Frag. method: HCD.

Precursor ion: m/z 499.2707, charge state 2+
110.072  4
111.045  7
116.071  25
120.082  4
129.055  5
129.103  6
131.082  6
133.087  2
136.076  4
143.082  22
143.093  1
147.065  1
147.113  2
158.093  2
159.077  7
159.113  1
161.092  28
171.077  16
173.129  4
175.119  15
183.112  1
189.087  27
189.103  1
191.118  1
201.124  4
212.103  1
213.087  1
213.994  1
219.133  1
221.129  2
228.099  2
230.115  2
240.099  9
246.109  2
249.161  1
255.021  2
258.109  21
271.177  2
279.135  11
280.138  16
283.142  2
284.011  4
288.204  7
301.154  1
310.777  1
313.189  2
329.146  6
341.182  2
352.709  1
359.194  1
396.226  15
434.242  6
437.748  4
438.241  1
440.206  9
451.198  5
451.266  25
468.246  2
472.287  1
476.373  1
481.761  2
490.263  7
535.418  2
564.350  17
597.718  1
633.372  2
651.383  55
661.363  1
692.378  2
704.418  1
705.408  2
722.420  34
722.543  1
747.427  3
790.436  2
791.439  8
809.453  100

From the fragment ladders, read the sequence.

Precursor at m/z 499.2707 and 2+, hence neutral mass 996.527 Da.

y ladder from the C-terminus, baseline water + proton = 19.018:
y1 175.119: +156.101 = R
y2 288.204: +113.085 = L/I
y3 451.266: +163.062 = Y
y4 564.350: +113.084 = L/I
y5 651.383: +87.033 = S
y6 722.420: +71.037 = A
y7 809.453: +87.033 = S
From the last y ion to the intact peptide (MH+): 188.08 = tentatively G + M, or S + T, order unknown

Sequence with mass gaps: <188.08>SASLYLR. L stands for leucine or isoleucine, which have the same mass.

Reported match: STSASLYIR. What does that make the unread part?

188.08 = ST (calculated 188.080)
Whole peptide: calculated 996.524 Da, measured 996.527.

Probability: 0.99
Fragment annotation:
175.119  y1
288.204  y2
451.266  y3
564.350  y4
651.383  y5
722.420  y6
809.453  y7
189.087  b2
158.093  y1-NH3
271.177  y2-NH3
434.242  y3-NH3
633.372  y5-H2O
352.709  y6-H2O++
791.439  y7-H2O
396.226  y7-H2O++
171.077  b2-H2O
258.109  b3-H2O
329.146  b4-H2O
161.092  a2
490.263  parent-H2O++
131.082  int. SA-CO
159.077  int. SA
173.129  int. SL-CO
183.112  int. SL-H2O
201.124  int. SL
228.099  int. SAS-H2O
246.109  int. SAS
359.194  int. SASL
136.076  Imm-Y